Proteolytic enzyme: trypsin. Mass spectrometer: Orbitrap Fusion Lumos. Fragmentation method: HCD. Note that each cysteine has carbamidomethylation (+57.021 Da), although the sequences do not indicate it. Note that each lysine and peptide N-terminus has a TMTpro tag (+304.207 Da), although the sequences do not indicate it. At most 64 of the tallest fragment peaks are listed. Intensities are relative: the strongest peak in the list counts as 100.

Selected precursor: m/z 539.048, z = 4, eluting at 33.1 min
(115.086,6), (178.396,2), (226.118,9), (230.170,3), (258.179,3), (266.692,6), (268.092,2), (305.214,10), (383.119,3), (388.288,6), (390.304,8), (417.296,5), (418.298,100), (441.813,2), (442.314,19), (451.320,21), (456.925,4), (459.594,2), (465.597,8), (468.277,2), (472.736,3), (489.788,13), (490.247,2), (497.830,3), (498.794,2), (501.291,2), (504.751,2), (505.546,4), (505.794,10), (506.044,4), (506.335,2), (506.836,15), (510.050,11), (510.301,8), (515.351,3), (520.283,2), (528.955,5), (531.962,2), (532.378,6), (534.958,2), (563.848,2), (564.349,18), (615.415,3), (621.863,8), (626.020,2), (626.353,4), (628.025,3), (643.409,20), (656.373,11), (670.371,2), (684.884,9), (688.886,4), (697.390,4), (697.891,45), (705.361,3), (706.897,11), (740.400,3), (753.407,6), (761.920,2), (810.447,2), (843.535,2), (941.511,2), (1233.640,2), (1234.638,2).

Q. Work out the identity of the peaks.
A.
451.320 → y1 +K
442.314 → y2 2+ +K
506.836 → y3 2+ +E
564.349 → y4 2+ +D
621.863 → y5 2+ +D
705.361 → y6 2+ +S[+79.9663]
418.298 → b1 +L
515.351 → b2 +P
643.409 → b3 +Q
497.830 → y3-H2O 2+
656.373 → y6-H3PO4 2+
706.897 → y7-H3PO4 2+
390.304 → a1
615.415 → a3
226.118 → PQ internal
305.214 → intact tag

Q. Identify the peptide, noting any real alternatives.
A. LPQTS[+79.9663]DDEKK, 98%

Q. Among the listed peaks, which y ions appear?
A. y1, y2, y3, y4, y5 and y6.

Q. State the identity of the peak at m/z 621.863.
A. m/z 621.863 = y5 2+; the last 5 residues (DDEKK), charge 2+.

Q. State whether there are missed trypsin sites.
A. Missed after K9; count 1.